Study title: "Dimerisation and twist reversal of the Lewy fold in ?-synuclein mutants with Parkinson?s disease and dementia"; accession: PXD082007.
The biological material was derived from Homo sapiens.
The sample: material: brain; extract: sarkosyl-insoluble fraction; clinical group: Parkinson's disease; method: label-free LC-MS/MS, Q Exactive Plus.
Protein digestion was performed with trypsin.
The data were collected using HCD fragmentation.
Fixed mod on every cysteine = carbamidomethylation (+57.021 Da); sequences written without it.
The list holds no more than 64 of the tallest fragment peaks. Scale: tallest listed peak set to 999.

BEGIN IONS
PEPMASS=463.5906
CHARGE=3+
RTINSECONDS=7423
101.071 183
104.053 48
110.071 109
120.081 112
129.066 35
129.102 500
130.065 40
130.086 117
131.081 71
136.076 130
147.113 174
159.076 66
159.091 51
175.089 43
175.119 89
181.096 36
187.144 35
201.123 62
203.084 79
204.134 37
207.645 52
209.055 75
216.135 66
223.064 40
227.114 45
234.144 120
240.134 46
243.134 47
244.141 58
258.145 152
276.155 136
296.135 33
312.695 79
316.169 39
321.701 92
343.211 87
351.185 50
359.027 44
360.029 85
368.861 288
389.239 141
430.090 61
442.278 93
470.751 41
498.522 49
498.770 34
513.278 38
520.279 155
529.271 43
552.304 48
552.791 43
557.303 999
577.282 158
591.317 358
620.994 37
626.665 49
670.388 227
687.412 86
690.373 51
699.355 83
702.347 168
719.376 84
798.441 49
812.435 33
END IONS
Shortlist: {"SRVVDLQAMLEK": "firm"}
Mods: none | Calculated mass: 1387.7493 Da | Precursor mass error: +0.5 ppm | Share of listed intensity explained: 59% | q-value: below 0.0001 | Organism: Homo sapiens | Precursor neutral mass: 1387.750 Da | Order taken from the database: S1-R2
Labelled peaks: 557.30 (b(5)) | 129.10 (y(1)-H2O) | 591.32 (y(5)) | 670.39 (b(6)) | 101.07 (immonium Q) | 147.11 (y(1)) | 702.35 (y(6)-NH3) | 520.28 (y(4)) | 258.15 (y(2)-H2O) | 389.24 (y(3)) | 276.16 (y(2)) | 130.09 (y(1)-NH3) | 442.28 (b(4)) | 343.21 (b(3)) | 719.38 (y(6)) | 203.08 (internal AM) | 244.14 (b(2)) | 351.19 (y(6)-H2O++) | 798.44 (b(7)) | 104.05 (immonium M) | 243.13 (internal LE) | 227.11 (b(2)-NH3) | 175.09 (internal AM-CO) | 316.17 (internal AML)